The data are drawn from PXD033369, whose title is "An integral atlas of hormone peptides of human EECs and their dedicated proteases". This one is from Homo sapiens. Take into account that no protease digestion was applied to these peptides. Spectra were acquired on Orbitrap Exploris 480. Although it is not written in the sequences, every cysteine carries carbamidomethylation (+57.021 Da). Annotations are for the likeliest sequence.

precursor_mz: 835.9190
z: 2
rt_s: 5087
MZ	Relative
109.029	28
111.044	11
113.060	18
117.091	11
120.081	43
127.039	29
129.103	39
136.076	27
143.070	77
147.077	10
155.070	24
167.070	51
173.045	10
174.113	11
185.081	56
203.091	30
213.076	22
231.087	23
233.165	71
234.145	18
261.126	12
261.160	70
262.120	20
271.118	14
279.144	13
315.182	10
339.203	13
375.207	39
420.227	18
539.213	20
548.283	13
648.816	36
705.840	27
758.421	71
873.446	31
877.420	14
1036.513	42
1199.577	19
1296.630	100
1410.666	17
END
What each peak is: 1296.630: y10; 233.165: a2; 758.421: y6; 261.160: b2; 120.081: F immonium; 1036.513: y8; 375.207: b3; 648.816: y10(2+); 873.446: y7; 705.840: y11(2+); 136.076: Y immonium; 539.213: int(PYYD); 262.120: int(FN); 1199.577: y9; 420.227: y3; 234.145: y2; 1410.666: y11; 339.203: int(PLQ); 548.283: y4; 261.126: int(PY); 315.182: int(WK)
Shortlist:
1. LFNPYYDPLQWKS (confidence 0.99)
PTMs: none; Elemental formula: C82H111N17O21; Monoisotopic mass: 1669.8140 Da; Precursor mass error: +5.6 ppm; Explained intensity: 59%; Bonds covered: 9 of 12; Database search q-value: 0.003; From protein: Secretogranin-1 (CHGB, P05060); Protein's organism: Homo sapiens; Order not fixed by the main ion series: L1-F2, P8-L9, K12-S13